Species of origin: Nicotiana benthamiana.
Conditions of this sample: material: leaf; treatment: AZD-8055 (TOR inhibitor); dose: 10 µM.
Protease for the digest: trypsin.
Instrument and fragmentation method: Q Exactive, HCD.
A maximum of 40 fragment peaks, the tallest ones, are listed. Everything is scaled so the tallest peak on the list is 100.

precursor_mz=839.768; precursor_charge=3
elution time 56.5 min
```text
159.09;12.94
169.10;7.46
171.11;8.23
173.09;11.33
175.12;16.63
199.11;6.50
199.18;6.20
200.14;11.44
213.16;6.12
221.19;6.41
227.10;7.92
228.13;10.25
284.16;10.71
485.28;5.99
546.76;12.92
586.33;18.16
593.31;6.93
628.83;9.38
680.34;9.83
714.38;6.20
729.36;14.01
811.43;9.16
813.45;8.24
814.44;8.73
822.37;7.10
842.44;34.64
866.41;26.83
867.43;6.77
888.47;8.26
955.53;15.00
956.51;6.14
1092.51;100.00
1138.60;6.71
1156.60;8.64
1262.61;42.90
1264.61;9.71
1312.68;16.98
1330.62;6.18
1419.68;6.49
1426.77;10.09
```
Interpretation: HLDLSYILSNVGLPEWSSSMIR - 0.50; HLDLSYLLSNVGLPEWSSSMIR - 0.50
Neutral mass: 2516.282 Da
Annotation (first sequence):
```text
159.09;12.94 [immonium W]
169.10;7.46 [?]
171.11;8.23 [int GL]
173.09;11.33 [?]
175.12;16.63 [y1]
199.11;6.50 [int PE-CO]
199.18;6.20 [?]
200.14;11.44 [?]
213.16;6.12 [?]
221.19;6.41 [?]
227.10;7.92 [int PE]
228.13;10.25 [?]
284.16;10.71 [?]
485.28;5.99 [?]
546.76;12.92 [y9^2]
586.33;18.16 [?]
593.31;6.93 [y5]
628.83;9.38 [?]
680.34;9.83 [y6]
714.38;6.20 [?]
729.36;14.01 [b6]
811.43;9.16 [?]
813.45;8.24 [?]
814.44;8.73 [?]
822.37;7.10 [?]
842.44;34.64 [b7]
866.41;26.83 [y7]
867.43;6.77 [?]
888.47;8.26 [?]
955.53;15.00 [b8]
956.51;6.14 [?]
1092.51;100.00 [y9]
1138.60;6.71 [?]
1156.60;8.64 [b10]
1262.61;42.90 [y11]
1264.61;9.71 [?]
1312.68;16.98 [b12]
1330.62;6.18 [?]
1419.68;6.49 [?]
1426.77;10.09 [?]
```